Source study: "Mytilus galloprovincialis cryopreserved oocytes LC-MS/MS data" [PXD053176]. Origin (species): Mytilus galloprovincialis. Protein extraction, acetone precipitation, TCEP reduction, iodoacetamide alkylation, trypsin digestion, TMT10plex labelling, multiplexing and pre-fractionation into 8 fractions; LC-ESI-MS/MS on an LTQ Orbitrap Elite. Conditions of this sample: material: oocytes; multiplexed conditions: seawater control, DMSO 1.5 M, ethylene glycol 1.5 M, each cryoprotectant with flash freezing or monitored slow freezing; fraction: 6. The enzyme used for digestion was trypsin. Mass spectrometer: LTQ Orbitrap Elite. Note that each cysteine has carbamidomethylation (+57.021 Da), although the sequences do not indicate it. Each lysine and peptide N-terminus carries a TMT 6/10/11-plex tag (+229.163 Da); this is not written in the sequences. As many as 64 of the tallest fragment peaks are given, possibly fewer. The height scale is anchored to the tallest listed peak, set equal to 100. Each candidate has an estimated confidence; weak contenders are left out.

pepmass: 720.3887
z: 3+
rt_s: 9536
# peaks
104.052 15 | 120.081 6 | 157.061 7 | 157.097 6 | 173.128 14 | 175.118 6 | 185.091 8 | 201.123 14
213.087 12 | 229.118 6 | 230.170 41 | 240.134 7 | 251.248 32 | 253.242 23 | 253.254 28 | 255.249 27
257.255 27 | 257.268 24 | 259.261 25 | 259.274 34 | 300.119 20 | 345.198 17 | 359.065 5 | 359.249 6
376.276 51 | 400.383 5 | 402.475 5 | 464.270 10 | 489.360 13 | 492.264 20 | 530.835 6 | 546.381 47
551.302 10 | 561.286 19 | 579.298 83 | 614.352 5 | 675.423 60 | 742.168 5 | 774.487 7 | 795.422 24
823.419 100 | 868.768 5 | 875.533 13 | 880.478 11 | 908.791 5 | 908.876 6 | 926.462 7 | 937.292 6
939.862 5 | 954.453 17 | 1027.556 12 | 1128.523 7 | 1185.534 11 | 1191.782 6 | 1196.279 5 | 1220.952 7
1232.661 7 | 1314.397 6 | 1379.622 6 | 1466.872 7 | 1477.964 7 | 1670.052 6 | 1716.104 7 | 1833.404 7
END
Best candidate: DFSPFMSSGVTVEGIK
Est. probability: 0.99
Not ruled out: none found
Mods: only the fixed ones; Elemental formula: C92[13C]8H157N19[15N]2O29S; Intensity explained: 60%; Taxon: Mytilus galloprovincialis; Measured neutral mass: 2158.144 Da; Order not fixed by the main ion series: P4-F5
Peak identities: 104.052: imm M, 120.081: imm F, 157.097: int. GV, 173.128: int. VT-CO, 185.091: int. SP, 201.123: int. VT, 229.118: int. VE, 230.170: whole tag, 345.198: b1, 359.249: y1-NH3, 376.276: y1, 464.270: a2, 489.360: y2, 492.264: b2, 546.381: y3, 551.302: a3, 561.286: b3-H2O, 579.298: b3, 675.423: y4, 774.487: y5, 795.422: a5, 823.419: b5, 875.533: y6, 926.462: a6, 954.453: b6, 1128.523: b8, 1185.534: b9